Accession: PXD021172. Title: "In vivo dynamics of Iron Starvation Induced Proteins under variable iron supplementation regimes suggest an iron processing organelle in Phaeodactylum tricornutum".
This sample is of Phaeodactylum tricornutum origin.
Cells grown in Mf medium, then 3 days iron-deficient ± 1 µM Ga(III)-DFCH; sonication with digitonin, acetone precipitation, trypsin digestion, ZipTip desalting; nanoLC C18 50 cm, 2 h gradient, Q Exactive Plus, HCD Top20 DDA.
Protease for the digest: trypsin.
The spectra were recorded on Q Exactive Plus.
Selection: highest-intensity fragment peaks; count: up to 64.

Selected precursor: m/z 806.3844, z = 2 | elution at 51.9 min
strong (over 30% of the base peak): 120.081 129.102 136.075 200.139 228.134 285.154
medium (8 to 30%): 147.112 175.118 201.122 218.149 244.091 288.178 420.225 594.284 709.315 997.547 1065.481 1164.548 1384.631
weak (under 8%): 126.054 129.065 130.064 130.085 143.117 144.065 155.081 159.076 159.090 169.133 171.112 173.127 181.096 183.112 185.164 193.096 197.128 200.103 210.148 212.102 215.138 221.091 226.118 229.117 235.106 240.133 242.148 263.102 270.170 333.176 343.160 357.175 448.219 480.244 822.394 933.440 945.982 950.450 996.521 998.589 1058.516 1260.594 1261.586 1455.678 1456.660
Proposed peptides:
1. [+57.0215]-VAGYVDQLDNFDAK: 90%
Molecular formula: C71H106N18O25
Calculated mass: 1610.7577 Da
Error: -2.1 ppm
Intensity explained: 76%
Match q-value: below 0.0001
Protein match: Clathrin heavy chain (CHC, B7G4Y3)
Precursor neutral mass: 1610.754 Da
Stretches of unproven order: none
Matched peaks: {"a1": 129.102, "a2": 200.139, "b3": 285.154, "imm F": 120.081, "b2": 228.134, "imm Y": 136.075, "y9": 1065.481, "y5": 594.284, "y10": 1164.548, "y12": 1384.631, "y1": 147.112, "y2-NH3": 201.122, "int DQ": 244.091, "y6": 709.315, "a4": 420.225, "y2": 218.149, "b4": 448.219, "y7": 822.394, "int FD": 263.102, "int VDQ": 343.160, "y3": 333.176, "y1-NH3": 130.085, "y4": 480.244, "int LD": 229.117, "y8": 950.450, "int DQL": 357.175, "y13": 1455.678, "int GY-CO": 193.096, "b11-H2O": 1261.586, "int QL": 242.148, "int AG": 129.065, "int FD-CO": 235.106, "int GY": 221.091}